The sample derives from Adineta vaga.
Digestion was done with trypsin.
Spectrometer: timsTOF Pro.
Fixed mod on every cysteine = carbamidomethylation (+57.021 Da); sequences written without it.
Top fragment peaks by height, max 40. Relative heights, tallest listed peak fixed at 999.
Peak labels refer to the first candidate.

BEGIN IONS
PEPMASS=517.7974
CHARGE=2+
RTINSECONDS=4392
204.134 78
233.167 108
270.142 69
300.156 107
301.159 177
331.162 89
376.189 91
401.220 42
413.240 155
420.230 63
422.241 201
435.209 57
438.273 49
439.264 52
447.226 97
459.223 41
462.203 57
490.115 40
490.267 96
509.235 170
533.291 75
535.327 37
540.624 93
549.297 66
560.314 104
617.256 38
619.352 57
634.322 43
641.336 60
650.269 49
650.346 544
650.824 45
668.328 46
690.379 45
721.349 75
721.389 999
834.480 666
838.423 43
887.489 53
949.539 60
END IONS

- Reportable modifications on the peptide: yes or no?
  No, nothing to report.

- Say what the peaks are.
  204.134 y2 +GK
422.241 y4 +FA
535.327 y5 +I
650.346 y6 +D
721.389 y7 +A
834.480 y8 +I
300.156 int. IAD
376.189 int. DIF
413.240 int. LIAD
447.226 int. ADIF

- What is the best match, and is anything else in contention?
  SLIADIFAGK, firm